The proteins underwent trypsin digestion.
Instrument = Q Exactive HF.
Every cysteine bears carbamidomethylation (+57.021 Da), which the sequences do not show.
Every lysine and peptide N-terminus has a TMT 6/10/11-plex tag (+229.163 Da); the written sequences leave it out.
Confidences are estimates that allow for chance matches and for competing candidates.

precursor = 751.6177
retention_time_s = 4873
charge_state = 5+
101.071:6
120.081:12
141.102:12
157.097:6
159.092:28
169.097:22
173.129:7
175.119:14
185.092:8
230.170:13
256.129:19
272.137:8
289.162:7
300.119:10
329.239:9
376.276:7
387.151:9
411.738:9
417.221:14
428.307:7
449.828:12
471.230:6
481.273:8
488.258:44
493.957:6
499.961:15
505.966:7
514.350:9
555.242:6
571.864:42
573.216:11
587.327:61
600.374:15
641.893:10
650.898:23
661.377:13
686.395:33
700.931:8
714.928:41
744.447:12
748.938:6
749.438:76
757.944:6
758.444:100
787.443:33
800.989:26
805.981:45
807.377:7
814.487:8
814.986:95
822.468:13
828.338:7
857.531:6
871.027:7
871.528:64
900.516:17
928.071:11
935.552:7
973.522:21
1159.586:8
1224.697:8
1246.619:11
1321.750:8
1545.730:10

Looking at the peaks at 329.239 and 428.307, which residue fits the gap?
Gap 99.068: valine (V), residue mass 99.068.

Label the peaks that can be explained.
m/z 101.071: imm. Q
m/z 141.102: internal PA-CO
m/z 157.097: internal SP-CO
m/z 159.092: imm. W
m/z 169.097: internal PA
m/z 175.119: y1
m/z 185.092: internal SP
m/z 230.170: cleaved tag
m/z 256.129: internal PAS
m/z 272.137: y2-NH3
m/z 289.162: y2
m/z 300.119: internal PSD
m/z 329.239: b1
m/z 387.151: internal SPSD
m/z 417.221: y3
m/z 428.307: b2
m/z 449.828: b4^2
m/z 471.230: y4-NH3
m/z 488.258: y4
m/z 514.350: b5^2
m/z 555.242: internal PASPSD
m/z 571.864: b6^2
m/z 573.216: internal PSDSGE
m/z 587.327: y5
m/z 600.374: b7^2
m/z 641.893: b8-H2O^2
m/z 650.898: b8^2
m/z 686.395: y6
m/z 714.928: b9^2
m/z 749.438: b10-H2O^2
m/z 758.444: b10^2
m/z 787.443: y7
m/z 805.981: b11-H2O^2
m/z 814.986: b11^2
m/z 871.528: b12^2
m/z 928.071: b13^2
m/z 973.522: y8
m/z 1159.586: y10
m/z 1246.619: y11
m/z 1545.730: y14

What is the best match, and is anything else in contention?
VVIKEDGTQSLIIVPASPSDSGEWTVVAQNR
Est. probability: 0.99
Other possibilities: -